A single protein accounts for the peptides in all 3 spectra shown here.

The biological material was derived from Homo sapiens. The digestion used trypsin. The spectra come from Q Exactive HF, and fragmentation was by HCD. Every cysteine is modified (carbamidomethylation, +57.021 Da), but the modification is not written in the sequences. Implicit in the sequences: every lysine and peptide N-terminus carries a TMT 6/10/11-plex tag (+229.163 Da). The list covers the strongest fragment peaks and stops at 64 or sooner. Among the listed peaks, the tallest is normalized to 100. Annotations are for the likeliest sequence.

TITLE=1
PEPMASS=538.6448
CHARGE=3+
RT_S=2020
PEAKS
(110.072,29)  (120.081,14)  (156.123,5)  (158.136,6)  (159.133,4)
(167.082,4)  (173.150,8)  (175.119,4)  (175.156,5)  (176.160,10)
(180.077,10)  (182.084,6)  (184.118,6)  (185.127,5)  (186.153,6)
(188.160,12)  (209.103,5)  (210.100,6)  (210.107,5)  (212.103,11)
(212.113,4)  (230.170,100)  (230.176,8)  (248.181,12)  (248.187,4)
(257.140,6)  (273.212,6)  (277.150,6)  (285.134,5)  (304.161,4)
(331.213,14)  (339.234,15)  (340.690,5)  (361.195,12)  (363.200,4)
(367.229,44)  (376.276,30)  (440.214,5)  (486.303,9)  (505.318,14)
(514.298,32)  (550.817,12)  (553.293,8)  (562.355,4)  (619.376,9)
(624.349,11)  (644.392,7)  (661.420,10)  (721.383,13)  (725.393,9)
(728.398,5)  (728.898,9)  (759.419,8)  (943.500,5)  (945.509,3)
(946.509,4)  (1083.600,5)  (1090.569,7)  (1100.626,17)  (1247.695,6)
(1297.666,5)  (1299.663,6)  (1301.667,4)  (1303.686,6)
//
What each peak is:
  376.28 y1
  505.32 y2
  661.42 y3
  331.21 y3++
  1100.63 y7
  550.82 y7++
  1247.70 y8
  624.35 y8++
  367.23 b1
  184.12 b1++
  514.30 b2
  725.39 b4
  363.20 b4++
  644.39 y3-NH3
  759.42 y4-NH3
  1083.60 y7-NH3
  339.23 a1
  486.30 a2
  212.10 int. PN
  440.21 int. PNID
  110.07 H immonium
  120.08 F immonium
  230.17 intact tag
Shortlist:
1. HFPNIDREK [very high]

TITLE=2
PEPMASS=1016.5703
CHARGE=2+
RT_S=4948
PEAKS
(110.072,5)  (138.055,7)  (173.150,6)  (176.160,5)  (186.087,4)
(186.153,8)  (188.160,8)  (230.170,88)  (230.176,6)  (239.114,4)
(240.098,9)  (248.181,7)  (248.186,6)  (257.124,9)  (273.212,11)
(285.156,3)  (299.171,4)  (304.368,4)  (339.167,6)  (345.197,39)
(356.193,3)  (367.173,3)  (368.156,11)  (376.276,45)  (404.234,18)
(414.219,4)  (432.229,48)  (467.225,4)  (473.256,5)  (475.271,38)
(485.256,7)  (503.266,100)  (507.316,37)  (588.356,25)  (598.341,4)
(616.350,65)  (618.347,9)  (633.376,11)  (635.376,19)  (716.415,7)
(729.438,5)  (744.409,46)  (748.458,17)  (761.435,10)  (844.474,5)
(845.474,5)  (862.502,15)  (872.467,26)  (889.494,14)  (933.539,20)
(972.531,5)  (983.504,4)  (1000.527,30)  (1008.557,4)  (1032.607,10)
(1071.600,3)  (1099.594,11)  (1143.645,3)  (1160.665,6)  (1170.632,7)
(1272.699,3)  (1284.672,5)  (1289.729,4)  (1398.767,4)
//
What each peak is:
  376.28 y1
  507.32 y2
  635.38 y3
  748.46 y4
  862.50 y5
  933.54 y6
  1032.61 y7
  1160.67 y8
  844.47 y13++
  345.20 b1
  432.23 b2
  503.27 b3
  616.35 b4
  744.41 b5
  872.47 b6
  1000.53 b7
  1099.59 b8
  1170.63 b9
  1284.67 b10
  618.35 y3-NH3
  845.47 y5-NH3
  1143.65 y8-NH3
  414.22 b2-H2O
  485.26 b3-H2O
  598.34 b4-H2O
  983.50 b7-NH3
  404.23 a2
  475.27 a3
  588.36 a4
  716.42 a5
  972.53 a7
  1071.60 a8
  186.09 int. AN
  257.12 int. QQ
  285.16 int. VAN
  299.17 int. QVA
  356.19 int. QQV
  230.17 intact tag
Shortlist:
1. DSAIQQQVANLQMK [very high]

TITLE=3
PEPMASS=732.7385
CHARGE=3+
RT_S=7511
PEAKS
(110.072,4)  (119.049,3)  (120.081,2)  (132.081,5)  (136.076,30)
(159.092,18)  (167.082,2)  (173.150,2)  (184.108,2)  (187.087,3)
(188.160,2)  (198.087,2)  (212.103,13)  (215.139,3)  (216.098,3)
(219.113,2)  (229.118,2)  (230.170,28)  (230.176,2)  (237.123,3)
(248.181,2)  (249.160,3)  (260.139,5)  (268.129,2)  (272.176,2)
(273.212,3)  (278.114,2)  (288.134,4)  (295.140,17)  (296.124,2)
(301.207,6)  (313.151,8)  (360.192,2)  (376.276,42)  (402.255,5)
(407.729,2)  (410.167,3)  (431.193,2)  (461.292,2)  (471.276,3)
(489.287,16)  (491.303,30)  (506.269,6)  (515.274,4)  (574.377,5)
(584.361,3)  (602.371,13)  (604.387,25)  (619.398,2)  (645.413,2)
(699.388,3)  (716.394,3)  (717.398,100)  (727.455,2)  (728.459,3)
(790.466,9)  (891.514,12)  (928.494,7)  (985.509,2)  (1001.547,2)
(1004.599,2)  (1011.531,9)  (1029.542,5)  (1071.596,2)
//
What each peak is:
  376.28 y1
  491.30 y2
  604.39 y3
  790.47 y4
  891.51 y5
  1004.60 y6
  301.21 b1
  402.26 b2
  489.29 b3
  602.37 b4
  717.40 b5
  928.49 b7
  1029.54 b8
  471.28 b3-H2O
  584.36 b4-H2O
  699.39 b5-H2O
  1011.53 b8-H2O
  273.21 a1
  461.29 a3
  574.38 a4
  1001.55 a8
  184.11 int. PN-CO
  198.09 int. NT-H2O
  212.10 int. PN
  215.14 int. IT
  216.10 int. NT
  229.12 int. ID
  260.14 int. TW-CO
  288.13 int. TW
  295.14 int. PNT-H2O
  313.15 int. PNT
  136.08 Y immonium
  159.09 W immonium
  230.17 intact tag
Shortlist:
1. ATSIDPNTYITWIDK [very high]

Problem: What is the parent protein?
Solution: Cytoplasmic dynein 1 heavy chain 1 (DYNC1H1, Q14204).